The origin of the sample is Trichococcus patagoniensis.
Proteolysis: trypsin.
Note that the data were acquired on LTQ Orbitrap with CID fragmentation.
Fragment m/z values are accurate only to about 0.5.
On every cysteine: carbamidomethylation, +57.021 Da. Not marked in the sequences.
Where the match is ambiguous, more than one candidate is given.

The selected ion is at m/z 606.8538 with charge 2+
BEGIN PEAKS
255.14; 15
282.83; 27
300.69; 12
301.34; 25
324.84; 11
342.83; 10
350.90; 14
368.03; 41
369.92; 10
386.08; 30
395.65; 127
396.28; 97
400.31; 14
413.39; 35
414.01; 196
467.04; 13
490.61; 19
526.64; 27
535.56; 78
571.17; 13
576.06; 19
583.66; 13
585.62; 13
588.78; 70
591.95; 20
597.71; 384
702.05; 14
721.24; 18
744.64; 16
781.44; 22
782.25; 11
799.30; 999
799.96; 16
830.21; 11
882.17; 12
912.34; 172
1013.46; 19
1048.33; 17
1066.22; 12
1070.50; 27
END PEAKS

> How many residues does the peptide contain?
It contains 13 residues.

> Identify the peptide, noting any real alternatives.
AAGTLPVNGTALK (99%)

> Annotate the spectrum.
282.83 is b4-H2O | 386.08 is a5 | 396.28 is b5-H2O | 414.01 is b5 | 526.64 is y11-H2O++ | 535.56 is y11++ | 597.71 is precursor-H2O++ | 799.30 is y8 | 912.34 is y9 | 1070.50 is y11